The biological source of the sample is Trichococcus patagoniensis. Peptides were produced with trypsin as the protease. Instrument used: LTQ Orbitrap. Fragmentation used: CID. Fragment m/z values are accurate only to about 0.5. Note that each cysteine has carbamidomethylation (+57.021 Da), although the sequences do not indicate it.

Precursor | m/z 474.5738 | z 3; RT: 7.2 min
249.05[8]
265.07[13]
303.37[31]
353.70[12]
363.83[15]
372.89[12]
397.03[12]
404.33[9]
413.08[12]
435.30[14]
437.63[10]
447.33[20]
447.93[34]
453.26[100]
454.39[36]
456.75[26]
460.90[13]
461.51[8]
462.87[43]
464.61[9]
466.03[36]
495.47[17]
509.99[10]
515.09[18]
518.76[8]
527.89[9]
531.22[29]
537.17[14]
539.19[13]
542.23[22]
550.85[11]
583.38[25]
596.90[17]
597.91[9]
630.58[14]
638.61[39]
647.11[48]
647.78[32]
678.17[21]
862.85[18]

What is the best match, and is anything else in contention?
KQEETQM[+15.9949]LDRK [0.99]

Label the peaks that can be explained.
y7+++ or y2 (303.37), b6++ (372.89), b4 (515.09), y8++ (518.76), y4 (531.22), y9++ (583.38), b10++ (638.61), y10++ (647.11), y5 (678.17)

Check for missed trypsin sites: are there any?
Missed sites: 2, after K1 and R10.

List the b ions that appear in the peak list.
b4, b6 and b10.